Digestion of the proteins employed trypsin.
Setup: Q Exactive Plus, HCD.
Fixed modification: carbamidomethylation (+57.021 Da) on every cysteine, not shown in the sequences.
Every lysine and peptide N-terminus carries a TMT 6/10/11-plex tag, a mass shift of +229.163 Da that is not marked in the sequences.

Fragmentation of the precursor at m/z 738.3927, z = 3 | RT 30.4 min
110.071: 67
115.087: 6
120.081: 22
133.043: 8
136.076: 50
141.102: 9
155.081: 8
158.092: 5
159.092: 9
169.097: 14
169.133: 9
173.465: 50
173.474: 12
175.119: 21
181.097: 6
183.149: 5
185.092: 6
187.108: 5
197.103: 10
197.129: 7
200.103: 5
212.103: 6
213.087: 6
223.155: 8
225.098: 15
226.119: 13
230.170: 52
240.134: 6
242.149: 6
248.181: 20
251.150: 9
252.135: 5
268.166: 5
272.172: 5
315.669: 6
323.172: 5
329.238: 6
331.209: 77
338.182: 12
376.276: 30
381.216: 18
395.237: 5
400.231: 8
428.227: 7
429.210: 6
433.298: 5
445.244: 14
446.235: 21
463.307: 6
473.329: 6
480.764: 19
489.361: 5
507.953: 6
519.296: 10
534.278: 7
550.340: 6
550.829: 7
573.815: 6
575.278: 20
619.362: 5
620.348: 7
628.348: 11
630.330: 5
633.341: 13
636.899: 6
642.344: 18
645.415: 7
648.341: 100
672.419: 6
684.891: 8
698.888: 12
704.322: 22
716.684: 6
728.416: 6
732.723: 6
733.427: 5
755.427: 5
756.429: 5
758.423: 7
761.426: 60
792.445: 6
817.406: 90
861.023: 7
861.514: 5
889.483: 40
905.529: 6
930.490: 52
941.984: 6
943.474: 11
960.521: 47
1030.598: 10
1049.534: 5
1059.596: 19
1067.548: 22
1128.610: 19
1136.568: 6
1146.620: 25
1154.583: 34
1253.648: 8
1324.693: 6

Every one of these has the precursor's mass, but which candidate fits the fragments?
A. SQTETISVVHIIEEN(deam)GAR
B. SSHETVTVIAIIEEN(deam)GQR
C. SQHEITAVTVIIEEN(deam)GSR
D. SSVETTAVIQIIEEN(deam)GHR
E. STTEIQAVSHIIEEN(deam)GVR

The peptide is STTEIQAVSHIIEEN(deam)GVR (E). Number of matched b and y ions: 3 for A, 1 for B, 1 for C, 1 for D and 23 for E.

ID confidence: very strong, 99%
Identified fragments: b4 (648.341) | y7 (817.406) | y3 (331.209) | immonium H (110.071) | b5 (761.426) | y8 (930.490) | cleaved tag (230.170) | b7 (960.521) | b6 (889.483) | y10 (1154.583) | b9 (1146.620) | y6 (704.322) | y9 (1067.548) | y1 (175.119) | y4 (446.235) | y5 (575.278) | b9-H2O (1128.610) | b8 (1059.596) | b10^2 (642.344) | int. SH (225.098) | int. VS-H2O (169.097) | b10-H2O^2 (633.341) | int. SHI (338.182) | b11^2 (698.888) | b3 (519.296) | int. SH-CO (197.103) | int. HI (251.150) | y11 (1253.648) | int. HI-CO (223.155) | y4-H2O (428.227) | a4 (620.348) | y9^2 (534.278) | int. IQ (242.149) | y10-H2O (1136.568) | prec-NH3^3 (732.723) | y12 (1324.693) | y4-NH3 (429.210) | b15^2 (941.984) | y1-NH3 (158.092) | b4-H2O (630.330) | a5 (733.427) | y9-H2O (1049.534) | int. QA (200.103) | b12^2 (755.427) | int. VS (187.108)